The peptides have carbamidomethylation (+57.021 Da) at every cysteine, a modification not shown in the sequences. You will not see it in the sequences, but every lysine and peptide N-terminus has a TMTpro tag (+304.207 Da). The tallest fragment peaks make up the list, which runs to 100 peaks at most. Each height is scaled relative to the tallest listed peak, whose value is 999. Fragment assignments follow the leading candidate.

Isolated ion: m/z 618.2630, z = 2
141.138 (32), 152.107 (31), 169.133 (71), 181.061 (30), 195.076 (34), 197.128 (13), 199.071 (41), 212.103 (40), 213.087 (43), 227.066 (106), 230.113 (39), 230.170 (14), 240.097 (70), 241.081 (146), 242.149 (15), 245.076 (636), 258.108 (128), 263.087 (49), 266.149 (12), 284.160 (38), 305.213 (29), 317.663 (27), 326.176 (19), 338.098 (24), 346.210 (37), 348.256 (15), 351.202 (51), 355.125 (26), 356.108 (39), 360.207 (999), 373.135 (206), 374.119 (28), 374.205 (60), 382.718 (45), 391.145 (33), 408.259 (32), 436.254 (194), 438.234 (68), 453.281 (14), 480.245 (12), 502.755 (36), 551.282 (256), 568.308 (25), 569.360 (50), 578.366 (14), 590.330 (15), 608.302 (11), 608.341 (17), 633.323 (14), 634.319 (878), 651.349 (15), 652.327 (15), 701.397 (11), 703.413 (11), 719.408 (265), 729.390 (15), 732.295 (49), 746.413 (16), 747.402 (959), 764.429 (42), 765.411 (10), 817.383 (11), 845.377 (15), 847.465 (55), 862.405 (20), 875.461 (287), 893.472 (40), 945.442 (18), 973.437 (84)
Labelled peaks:
mz,ion
230.113,internal QE-CO
240.097,internal QE-H2O
242.149,internal IQ
245.076,y_2-H2O
258.108,internal QE
263.087,y_2
305.213,intact tag
373.135,y_3-H2O
374.119,y_3-NH3
391.145,y_3
408.259,a_1
436.254,b_1
551.282,b_2
634.319,b_3-H3PO4
732.295,b_3
747.402,b_4-H3PO4
817.383,a_4
845.377,b_4
875.461,b_5-H3PO4
945.442,a_5
973.437,b_5
Candidates, best first:
  MDT[Phospho]IQED (almost certain)
Matched intensity: 59%; Bonds covered: 5 of 6; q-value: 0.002; Protein: Disintegrin and metalloproteinase domain-containing protein 17 (ADAM17, P78536); Protein positions: 759-765; Stretches of unproven order: E6-D7

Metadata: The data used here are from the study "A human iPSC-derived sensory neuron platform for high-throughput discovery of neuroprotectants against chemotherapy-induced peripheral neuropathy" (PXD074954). The origin of the sample is Homo sapiens. The study builds a human iPSC-derived sensory neuron model of paclitaxel-induced axon degeneration and screens kinase inhibitors for neuroprotection, identifying STE20 kinases (MAP4K4, MINK1, TNIK) as targets. This dataset holds the 24 high-pH reversed-phase fractions of one TMTpro 18plex phosphoproteome multiplex, in which the compared conditions are mixed within each run. Recorded for this sample: run type: fraction series; extract: Fe-NTA phosphopeptide enrichment; fraction: 17. The proteins underwent trypsin digestion. Instrument = Orbitrap Ascend; fragmentation = HCD.